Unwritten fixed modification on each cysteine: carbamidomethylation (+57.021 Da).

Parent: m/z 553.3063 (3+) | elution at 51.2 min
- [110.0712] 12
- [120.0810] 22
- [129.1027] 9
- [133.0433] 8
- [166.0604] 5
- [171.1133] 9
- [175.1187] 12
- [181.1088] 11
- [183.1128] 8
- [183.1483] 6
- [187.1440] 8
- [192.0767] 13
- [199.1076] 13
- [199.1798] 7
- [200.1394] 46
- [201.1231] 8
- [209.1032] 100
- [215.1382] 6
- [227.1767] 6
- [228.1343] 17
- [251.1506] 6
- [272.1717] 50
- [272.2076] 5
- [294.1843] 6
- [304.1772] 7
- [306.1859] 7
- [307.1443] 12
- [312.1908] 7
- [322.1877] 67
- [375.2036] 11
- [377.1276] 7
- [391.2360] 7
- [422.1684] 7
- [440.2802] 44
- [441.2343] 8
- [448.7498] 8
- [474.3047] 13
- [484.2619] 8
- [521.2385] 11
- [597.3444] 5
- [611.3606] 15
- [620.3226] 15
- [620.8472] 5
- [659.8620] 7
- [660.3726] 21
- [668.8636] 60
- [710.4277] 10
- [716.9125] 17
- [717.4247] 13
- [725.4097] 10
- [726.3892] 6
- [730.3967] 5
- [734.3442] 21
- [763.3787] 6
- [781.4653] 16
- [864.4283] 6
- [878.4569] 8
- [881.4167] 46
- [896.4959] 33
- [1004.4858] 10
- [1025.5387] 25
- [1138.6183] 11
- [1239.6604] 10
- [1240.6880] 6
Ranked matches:
1) AHLPTIEN(deam)AVHSVLR | 99%
Elemental formula: C73H120N22O22; Theoretical neutral mass: 1656.8948 Da; Explained intensity: 50%; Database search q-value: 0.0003; Organism: Mus musculus; Observed mass: 1656.897 Da; Order taken from the database: A1-H2, S12-L14
Fragment annotation:
H immonium: 110.0712
internal-AV: 171.1133
y1: 175.1187
a2: 181.1088
internal-TI-CO: 187.1440
internal-PT: 199.1076
b2: 209.1032
internal-TI: 215.1382
internal-HL: 251.1506
b3-H2O: 304.1772
y5^2: 306.1859
internal-LPT: 312.1908
b3: 322.1877
y7^2: 391.2360
internal-PTIE: 441.2343
y8^2: 448.7498
y4: 474.3047
y5: 611.3606
y12-H2O^2: 659.8620
y12^2: 668.8636
y6: 710.4277
y13^2: 725.4097
y7: 781.4653
y8: 896.4959
y9: 1025.5387
y10: 1138.6183
y11: 1239.6604

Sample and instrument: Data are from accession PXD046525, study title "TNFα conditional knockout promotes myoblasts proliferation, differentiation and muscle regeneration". The biological material was derived from Mus musculus. Conditions of this sample: material: primary myoblasts; genotype: floxed control (Tnf flox); time: 2 days differentiation; extract: cytoplasmic protein fraction. Peptides were generated by digestion with trypsin. MS2 spectra: HCD, acquired on Orbitrap Exploris 480.